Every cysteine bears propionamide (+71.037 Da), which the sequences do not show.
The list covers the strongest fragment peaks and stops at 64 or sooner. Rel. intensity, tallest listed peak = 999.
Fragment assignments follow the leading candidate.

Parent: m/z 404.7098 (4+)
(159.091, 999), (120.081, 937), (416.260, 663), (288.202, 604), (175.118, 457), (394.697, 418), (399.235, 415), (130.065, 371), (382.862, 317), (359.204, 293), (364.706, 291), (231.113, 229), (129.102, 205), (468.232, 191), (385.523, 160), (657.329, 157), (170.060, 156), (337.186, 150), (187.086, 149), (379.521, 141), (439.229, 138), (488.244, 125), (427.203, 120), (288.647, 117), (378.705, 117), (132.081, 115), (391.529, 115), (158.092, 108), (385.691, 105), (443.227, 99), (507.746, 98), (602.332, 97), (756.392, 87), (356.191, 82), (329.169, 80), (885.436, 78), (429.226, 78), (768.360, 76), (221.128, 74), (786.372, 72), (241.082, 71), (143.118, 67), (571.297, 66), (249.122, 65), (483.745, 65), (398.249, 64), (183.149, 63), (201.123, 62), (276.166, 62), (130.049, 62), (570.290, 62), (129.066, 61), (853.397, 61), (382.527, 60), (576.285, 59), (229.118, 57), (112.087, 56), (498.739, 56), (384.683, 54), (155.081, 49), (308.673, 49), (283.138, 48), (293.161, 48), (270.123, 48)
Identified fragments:
ion	m/z
Imm-R-NH3	112.087
y1-NH3	158.092
Imm-W	159.091
y1	175.118
y2	288.202
y4-NH3++	293.161
b5++	329.169
b6++	378.705
y3-H2O	398.249
y3-NH3	399.235
y3	416.260
b7++	443.227
b8-H2O++	498.739
b8++	507.746
y4	602.332
b5	657.329
b6	756.392
b7	885.436
Rank 1: RKENEVEEWQLR 0.99
Elemental formula: C69H110N22O23
Theoretical neutral mass: 1614.8114 Da
Share of listed intensity explained: 40%
Cleavages seen: 7 of 11

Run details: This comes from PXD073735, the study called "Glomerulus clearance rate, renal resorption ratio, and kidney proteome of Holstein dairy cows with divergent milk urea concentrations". Sample from Bos taurus. The sample: strain: German Holstein; material: kidney cortex and medulla; medium: total mixed ration, 15% crude protein. Digestion protease: trypsin. Spectra were acquired on Q Exactive HF.